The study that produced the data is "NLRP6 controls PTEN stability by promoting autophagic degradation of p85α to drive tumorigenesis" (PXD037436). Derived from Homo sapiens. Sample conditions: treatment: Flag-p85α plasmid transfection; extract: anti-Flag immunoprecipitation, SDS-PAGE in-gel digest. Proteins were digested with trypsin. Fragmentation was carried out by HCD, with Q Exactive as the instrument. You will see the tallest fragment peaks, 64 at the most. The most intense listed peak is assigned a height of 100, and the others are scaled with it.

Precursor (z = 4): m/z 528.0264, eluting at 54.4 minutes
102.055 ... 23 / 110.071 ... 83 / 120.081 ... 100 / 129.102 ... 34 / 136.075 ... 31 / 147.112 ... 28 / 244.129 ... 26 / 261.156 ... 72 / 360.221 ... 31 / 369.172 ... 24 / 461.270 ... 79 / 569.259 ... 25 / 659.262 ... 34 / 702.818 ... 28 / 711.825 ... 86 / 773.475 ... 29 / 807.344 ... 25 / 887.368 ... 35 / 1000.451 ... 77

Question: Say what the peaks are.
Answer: 147.112 (y(1) +K); 261.156 (y(2) +N); 360.221 (y(3) +V); 461.270 (y(4) +T); 659.262 (b(5)); 887.368 (b(7) +ID); 1000.451 (b(8) +L); 569.259 (b(9)++ +H); 711.825 (b(12)++ +LGD); 129.102 (y(1)-H2O); 244.129 (y(2)-NH3); 702.818 (b(12)-H2O++); 102.055 (a(1)); 110.071 (immonium H)

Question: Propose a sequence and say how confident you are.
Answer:
1. EREEDIDLHLGDILTVNK (99%)

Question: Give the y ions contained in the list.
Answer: y1, y2, y3 and y4.